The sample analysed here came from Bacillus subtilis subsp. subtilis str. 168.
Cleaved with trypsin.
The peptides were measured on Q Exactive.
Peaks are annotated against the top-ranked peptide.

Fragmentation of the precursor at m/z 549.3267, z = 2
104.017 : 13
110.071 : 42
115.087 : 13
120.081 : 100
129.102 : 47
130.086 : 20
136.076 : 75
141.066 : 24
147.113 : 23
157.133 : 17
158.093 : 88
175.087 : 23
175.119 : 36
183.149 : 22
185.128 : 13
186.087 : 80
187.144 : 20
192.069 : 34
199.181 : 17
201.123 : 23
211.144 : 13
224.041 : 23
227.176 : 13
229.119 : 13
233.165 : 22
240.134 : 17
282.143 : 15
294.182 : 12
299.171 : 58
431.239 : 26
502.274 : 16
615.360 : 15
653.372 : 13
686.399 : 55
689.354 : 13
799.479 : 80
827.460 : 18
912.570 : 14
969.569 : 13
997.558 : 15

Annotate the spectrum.
147.113: y1, 294.182: y2, 431.239: y3, 502.274: y4, 615.360: y5, 686.399: y6, 799.479: y7, 912.570: y8, 186.087: b2, 299.171: b3, 129.102: y1-H2O, 130.086: y1-NH3, 282.143: b3-NH3, 158.093: a2, 157.133: int AI-CO, 185.128: int AI, 199.181: int IL-CO, 227.176: int IL, 110.071: H immonium, 120.081: F immonium

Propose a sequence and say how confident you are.
  NAILALAHFK - secure